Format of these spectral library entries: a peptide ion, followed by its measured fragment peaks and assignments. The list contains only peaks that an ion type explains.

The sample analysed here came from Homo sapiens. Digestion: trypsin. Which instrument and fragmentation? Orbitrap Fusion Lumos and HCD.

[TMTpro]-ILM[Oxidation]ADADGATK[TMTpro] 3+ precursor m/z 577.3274
159.076 7 internal-AD-CO
173.055 4 internal-DG
173.092 2 internal-AT
187.071 9 internal-AD
212.103 2 internal-GAT-H2O
219.079 7 internal-M[Oxidation]A
230.113 2 internal-GAT
244.093 6 internal-ADG
258.108 4 internal-ADA
261.127 3 internal-LM[Oxidation]
267.682 5 y2-H2O 2+
276.687 4 y2 2+
302.098 4 internal-DAD
303.201 6 y3-H2O 2+
305.214 9 cleaved tag
331.711 9 y4-H2O 2+
334.106 10 internal-M[Oxidation]AD
359.119 3 internal-DADG
373.135 4 internal-ADAD
389.225 6 y5-H2O 2+
390.304 10 a1
405.144 2 internal-M[Oxidation]ADA
418.299 50 b1
447.190 7 internal-LM[Oxidation]AD
451.320 55 y1
503.388 3 a2
531.383 100 b2
534.357 7 y2-H2O
552.368 76 y2
605.395 8 y3-H2O
614.420 11 b3-CH4SO
623.405 12 y3
662.416 15 y4-H2O
678.418 43 b3
680.426 25 y4
685.458 3 b4-CH4SO
721.462 3 a4
749.455 13 b4
777.442 11 y5-H2O
795.453 15 y5
800.484 12 b5-CH4SO
848.479 7 y6-H2O
864.481 22 b5
866.491 5 y6
871.522 2 b6-CH4SO
935.517 6 b6
963.506 2 y7-H2O
986.547 4 b7-CH4SO
1050.547 5 b7
1107.567 4 b8
Conf.: high

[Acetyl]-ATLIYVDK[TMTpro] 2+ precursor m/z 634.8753
136.076 6 imm(Y)
187.108 3 a2
187.144 5 internal-TL-CO
197.092 18 b2-H2O
215.102 44 b2
215.139 3 internal-TL
227.175 2 internal-LI
300.191 22 a3
305.214 7 cleaved tag
310.176 72 b3-H2O
328.187 100 b3
413.276 2 a4
441.271 34 b4
451.320 46 y1
566.347 63 y2
576.335 2 a5
604.335 4 b5
665.415 40 y3
810.464 3 y4-H2O
828.478 44 y4
941.562 6 y5
Conf.: high

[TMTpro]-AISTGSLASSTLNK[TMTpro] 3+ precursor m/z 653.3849
305.215 8 cleaved tag
376.252 11 b1
451.320 42 y1
489.336 23 b2
548.336 13 y2-NH3
565.363 100 y2
576.369 13 b3
659.405 9 b4-H2O
678.447 32 y3
734.438 14 b5
779.494 22 y4
803.459 68 b6-H2O
821.469 84 b6
866.526 9 y5
934.550 20 b7
953.560 16 y6
1005.589 15 b8
1024.596 8 y7
1092.622 8 b9
Conf.: high

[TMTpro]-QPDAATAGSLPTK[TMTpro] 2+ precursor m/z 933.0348
305.214 11 cleaved tag
405.278 17 a1
433.273 100 b1
451.320 18 y1
552.369 5 y2
645.353 22 b3
649.420 97 y3
716.390 12 b4
762.504 11 y4
787.427 14 b5
849.535 10 y5
888.475 10 b6
906.558 21 y6
924.027 7 precursor-H2O 2+
941.503 4 b7-H2O
959.512 8 b7
977.594 12 y7
1016.534 5 b8
1078.642 11 y8
1085.550 6 b9-H2O
1103.564 18 b9
1149.682 5 y9
1188.652 6 a10
1198.638 15 b10-H2O
1216.646 19 b10
1220.716 11 y10
1432.796 51 y12
Conf.: high

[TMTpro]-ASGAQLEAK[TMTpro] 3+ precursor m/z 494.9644
200.103 5 internal-AQ
214.155 2 internal-QL-CO
215.139 8 internal-LE-CO
225.123 3 internal-LE-H2O
226.164 5 y1 2+
242.150 1 internal-QL
243.134 11 internal-LE
257.124 1 internal-GAQ
261.682 3 y2 2+
305.214 9 cleaved tag
317.198 1 y3-H2O 2+
348.257 3 a1
376.252 14 b1
445.274 4 b2-H2O
451.321 63 y1
463.284 11 b2
492.310 1 a3
502.295 6 b3-H2O
520.305 95 b3
522.358 87 y2
563.348 17 a4
573.332 2 b4-H2O
591.343 79 b4
633.390 12 y3-H2O
634.375 5 y3-NH3
651.400 42 y3
691.406 14 a5
701.390 1 b5-H2O
719.401 100 b5
764.484 14 y4
804.488 1 a6
815.459 2 b6-NH3
832.485 5 b6
Conf.: high

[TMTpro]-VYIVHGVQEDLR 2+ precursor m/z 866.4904
110.071 21 imm(H)
175.119 10 y1
288.203 100 y2
305.214 27 cleaved tag
376.288 21 a1
403.229 8 y3
404.283 45 b1
487.292 6 b6 2+
567.346 30 b2
600.855 5 b8 2+
652.434 7 a3
680.429 25 b3
722.889 15 b10 2+
779.496 38 b4
816.418 21 y7
857.973 10 precursor-NH3 2+
888.561 6 a5
916.553 13 b5
953.475 37 y8
973.575 6 b6
1052.544 31 y9
1165.626 21 y10
1328.688 71 y11
1444.767 35 b10
Conf.: high